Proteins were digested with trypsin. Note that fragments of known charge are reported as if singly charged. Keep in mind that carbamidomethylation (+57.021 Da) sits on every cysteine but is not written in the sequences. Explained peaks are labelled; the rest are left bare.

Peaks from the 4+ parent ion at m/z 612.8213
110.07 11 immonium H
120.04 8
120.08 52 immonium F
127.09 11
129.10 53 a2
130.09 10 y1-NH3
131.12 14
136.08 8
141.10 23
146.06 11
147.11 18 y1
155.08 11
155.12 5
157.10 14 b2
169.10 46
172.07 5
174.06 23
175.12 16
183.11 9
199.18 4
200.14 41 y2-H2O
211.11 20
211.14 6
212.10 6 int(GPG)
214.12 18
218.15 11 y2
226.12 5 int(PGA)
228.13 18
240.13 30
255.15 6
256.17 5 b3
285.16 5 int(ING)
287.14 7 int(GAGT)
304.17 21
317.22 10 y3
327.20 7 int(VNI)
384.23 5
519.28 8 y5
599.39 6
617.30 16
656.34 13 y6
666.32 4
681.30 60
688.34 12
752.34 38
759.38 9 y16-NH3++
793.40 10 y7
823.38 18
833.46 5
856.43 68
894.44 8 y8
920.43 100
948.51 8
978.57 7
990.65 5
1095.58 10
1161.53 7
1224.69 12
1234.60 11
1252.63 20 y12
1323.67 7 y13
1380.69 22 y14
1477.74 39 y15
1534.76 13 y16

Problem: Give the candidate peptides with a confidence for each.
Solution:
1. GVVNIINGFGPGAGTSLTHHSDVAK	almost certain

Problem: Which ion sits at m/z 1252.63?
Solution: m/z 1252.63, ion y12, the last 12 residues (GTSLTHHSDVAK), charge 1+.